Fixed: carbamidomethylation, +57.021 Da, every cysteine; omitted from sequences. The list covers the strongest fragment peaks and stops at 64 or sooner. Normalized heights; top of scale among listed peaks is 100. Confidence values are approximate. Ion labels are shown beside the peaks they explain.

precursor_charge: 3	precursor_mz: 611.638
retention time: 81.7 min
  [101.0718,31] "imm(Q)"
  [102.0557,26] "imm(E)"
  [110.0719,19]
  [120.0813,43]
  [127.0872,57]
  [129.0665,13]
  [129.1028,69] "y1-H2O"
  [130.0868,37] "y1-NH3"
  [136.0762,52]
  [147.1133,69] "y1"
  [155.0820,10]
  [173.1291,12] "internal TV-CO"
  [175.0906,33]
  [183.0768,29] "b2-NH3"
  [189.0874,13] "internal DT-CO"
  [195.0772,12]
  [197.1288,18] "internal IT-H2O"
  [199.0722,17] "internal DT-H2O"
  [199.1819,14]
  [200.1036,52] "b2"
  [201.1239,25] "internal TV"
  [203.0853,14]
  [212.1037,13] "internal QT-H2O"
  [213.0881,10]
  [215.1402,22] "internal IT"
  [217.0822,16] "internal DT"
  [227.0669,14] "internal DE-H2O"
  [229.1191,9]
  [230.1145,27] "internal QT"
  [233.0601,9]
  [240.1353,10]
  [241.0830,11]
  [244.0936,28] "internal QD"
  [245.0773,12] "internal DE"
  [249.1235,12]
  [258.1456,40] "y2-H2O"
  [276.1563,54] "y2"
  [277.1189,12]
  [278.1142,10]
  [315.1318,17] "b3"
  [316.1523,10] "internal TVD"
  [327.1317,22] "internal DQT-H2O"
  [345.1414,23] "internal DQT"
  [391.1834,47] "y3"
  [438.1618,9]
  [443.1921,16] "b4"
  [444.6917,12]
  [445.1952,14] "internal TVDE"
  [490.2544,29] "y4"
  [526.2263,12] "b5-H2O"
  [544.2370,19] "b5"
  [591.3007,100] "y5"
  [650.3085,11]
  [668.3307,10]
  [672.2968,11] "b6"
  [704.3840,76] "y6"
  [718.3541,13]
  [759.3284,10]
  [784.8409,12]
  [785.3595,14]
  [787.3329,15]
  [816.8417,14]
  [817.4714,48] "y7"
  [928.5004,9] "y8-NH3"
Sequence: AQDQTQDTQLITVDEK
Certainty: 0.99
Runners-up: nothing close
Molecular formula: C75H125N21O32 | Explained intensity: 70% | Source protein: NADH dehydrogenase [ubiquinone] iron-sulfur protein 4, mitochondrial (NDUFS4, O43181) | Order not fixed by the main ion series: A1-Q2, D7-Q9

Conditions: Taxon: Homo sapiens. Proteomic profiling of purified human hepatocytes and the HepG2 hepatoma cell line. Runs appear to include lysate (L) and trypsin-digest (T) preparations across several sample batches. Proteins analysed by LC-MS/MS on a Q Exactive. Experimental condition: method: Q Exactive, LC-MS/MS. Fragmentation was carried out by HCD.